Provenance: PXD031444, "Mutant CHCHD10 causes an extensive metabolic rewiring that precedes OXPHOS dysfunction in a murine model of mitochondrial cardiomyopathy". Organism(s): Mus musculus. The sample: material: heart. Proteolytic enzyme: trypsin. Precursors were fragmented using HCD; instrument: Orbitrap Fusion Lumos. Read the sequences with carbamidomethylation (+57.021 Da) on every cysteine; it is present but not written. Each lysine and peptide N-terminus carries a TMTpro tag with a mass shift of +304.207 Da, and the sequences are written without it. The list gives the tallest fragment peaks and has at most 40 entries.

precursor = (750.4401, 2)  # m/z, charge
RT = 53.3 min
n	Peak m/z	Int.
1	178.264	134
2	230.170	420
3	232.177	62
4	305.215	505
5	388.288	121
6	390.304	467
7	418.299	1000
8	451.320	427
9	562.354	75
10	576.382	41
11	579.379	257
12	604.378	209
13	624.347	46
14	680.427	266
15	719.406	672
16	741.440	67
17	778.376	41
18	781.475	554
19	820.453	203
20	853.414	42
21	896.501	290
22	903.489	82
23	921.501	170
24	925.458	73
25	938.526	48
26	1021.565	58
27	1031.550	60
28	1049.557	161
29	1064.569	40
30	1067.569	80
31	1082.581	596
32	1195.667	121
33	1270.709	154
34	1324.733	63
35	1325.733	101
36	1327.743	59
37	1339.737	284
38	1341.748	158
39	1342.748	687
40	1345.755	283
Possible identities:
- IWDTTQK (99%)
Modified residues: only the fixed ones; Monoisotopic mass: 1498.8641 Da; Precursor mass error: +1.0 ppm; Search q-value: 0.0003; Precursor neutral mass: 1498.866 Da; Residues whose order the peaks leave open: none
Peak annotations:
305.215	intact tag
390.304	a1
418.299	b1
451.320	y1
562.354	y2-NH3
576.382	a2
579.379	y2
604.378	b2
680.427	y3
719.406	b3
741.440	p-H2O++
781.475	y4
820.453	b4
896.501	y5
903.489	b5-H2O
921.501	b5
1021.565	a6
1031.550	b6-H2O
1049.557	b6
1064.569	y6-H2O
1082.581	y6